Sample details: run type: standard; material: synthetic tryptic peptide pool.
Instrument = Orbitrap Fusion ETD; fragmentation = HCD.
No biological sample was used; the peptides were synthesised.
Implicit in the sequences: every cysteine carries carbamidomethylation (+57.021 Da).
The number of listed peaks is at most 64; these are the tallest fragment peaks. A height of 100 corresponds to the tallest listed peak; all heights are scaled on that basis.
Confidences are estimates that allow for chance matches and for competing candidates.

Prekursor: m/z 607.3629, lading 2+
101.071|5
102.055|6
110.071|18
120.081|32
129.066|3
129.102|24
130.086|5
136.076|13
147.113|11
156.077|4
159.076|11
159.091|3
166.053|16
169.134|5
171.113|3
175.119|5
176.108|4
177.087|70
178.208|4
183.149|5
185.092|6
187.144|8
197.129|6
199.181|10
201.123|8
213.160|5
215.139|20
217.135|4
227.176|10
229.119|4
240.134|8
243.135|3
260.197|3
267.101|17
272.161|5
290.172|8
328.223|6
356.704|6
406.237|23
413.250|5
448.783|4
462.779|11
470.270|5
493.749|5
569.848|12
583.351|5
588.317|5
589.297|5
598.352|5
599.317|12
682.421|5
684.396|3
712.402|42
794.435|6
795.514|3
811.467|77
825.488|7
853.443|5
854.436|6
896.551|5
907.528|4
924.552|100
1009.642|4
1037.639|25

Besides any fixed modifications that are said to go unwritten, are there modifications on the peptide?
No, none to report.

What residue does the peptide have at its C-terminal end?
Glycine, symbol G.

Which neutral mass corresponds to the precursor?
A neutral mass of 1212.711 Da follows from (m/z − 1.00728) × 2.

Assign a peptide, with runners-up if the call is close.
1. KNVAGEIVLITG (99%)

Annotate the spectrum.
177.087 y2+ | 290.172 y3+ | 413.250 b4+ | 470.270 b5+ | 599.317 b6+ | 712.402 b7+ | 356.704 b7++ | 811.467 b8+ | 406.237 b8++ | 924.552 b9+ | 462.779 b9++ | 1037.639 b10+ | 569.848 b11++ | 159.076 y2-H2O+ | 272.161 y3-H2O+ | 794.435 b8-NH3+ | 907.528 b9-NH3+ | 684.396 a7+ | 896.551 a9+ | 1009.642 a10+ | 598.352 p-H2O++ | 101.071 internal AG-CO | 129.066 internal AG | 171.113 internal VA | 187.144 internal IT-CO | 197.129 internal IT-H2O | 199.181 internal LI-CO | 213.160 internal IV | 215.139 internal IT | 227.176 internal LI | 243.135 internal EI | 328.223 internal LIT | 102.055 immonium E

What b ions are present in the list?
b4, b5, b6, b7, b8, b9, b10 and b11.

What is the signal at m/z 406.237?
At m/z 406.237 the ion is b8++, which denotes the first 8 residues (KNVAGEIV), charge 2+.